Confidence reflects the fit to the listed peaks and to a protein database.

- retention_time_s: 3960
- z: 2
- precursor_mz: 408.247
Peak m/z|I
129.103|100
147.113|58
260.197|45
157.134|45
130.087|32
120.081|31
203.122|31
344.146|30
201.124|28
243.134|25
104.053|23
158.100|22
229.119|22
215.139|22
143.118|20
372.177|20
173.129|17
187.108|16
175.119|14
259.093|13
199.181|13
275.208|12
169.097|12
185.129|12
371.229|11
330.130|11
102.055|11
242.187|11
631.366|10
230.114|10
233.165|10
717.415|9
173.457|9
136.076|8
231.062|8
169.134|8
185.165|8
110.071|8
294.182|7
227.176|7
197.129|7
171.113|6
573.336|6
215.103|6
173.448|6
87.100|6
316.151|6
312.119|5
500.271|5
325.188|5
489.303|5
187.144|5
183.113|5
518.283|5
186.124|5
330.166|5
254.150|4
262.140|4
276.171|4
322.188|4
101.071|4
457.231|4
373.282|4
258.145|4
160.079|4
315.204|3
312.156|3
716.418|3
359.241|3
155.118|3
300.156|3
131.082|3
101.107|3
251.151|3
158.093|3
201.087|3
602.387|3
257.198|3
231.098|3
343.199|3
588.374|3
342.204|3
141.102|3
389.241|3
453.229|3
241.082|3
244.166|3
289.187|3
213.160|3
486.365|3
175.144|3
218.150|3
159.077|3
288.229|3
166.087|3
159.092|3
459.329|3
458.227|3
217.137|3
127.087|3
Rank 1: VN[Deamidated]DLILK (confidence 90%) or ALLEEIK (confidence 5%)
More than one peptide fits the precursor and some of the fragments.
Chemical formula: C37H66N8O12 | Calculated mass: 814.4800 Da | Organism: Fusobacterium nucleatum | Observed mass: 814.479 Da | Residues the ladder does not order: none
Peak labels, assuming the first:
mz,ion
129.103,y1-18
147.113,y1
260.197,y2
130.087,y1-17
187.108,a2
330.130,b3
242.187,y2-18
215.103,b2
312.119,b3-18
373.282,y3
716.418,y6
101.107,immonium K
486.365,y4

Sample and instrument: The sample analysed here came from Fusobacterium nucleatum subsp. nucleatum ATCC 23726. Conditions of this sample: strain: ATCC 23726; material: cells; genome: NZ_CP028109.1. Digested with trypsin. Fragmentation: HCD; instrument: Orbitrap Fusion.